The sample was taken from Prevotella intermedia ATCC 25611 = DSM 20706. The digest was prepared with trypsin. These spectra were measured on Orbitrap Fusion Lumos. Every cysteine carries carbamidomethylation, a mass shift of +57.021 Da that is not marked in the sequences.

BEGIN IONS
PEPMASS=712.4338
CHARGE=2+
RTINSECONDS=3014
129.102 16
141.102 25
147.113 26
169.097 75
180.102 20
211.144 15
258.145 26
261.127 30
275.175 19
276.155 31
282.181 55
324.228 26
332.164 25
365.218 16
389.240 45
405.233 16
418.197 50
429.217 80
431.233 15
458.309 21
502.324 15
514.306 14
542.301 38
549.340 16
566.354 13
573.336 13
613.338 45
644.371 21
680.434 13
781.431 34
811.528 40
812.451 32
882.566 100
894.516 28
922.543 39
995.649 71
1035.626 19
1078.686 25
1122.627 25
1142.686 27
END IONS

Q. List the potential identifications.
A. PALM[Oxidation]IAVPLIIEK - 98%

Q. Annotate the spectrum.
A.
- 147.113: y1
- 276.155: y2
- 389.240: y3
- 502.324: y4
- 811.528: y7
- 882.566: y8
- 995.649: y9
- 1142.686: y10
- 169.097: b2
- 282.181: b3
- 429.217: b4
- 542.301: b5
- 613.338: b6
- 922.543: b9
- 1035.626: b10
- 129.102: y1-H2O
- 258.145: y2-H2O
- 1078.686: y10-CH4SO
- 365.218: b4-CH4SO
- 549.340: b6-CH4SO
- 141.102: a2
- 514.306: a5
- 680.434: parent-CH4SO(2+)
- 211.144: internal PL
- 261.127: internal LM[Oxidation]
- 324.228: internal PLI
- 332.164: internal ALM[Oxidation]
- 431.233: internal M[Oxidation]IAV
- 566.354: internal PLIIE

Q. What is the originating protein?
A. AMP-binding enzyme (CTI18_09265, A0A0H5B7E6), residues 270 to 282 (shared; other genes: 7).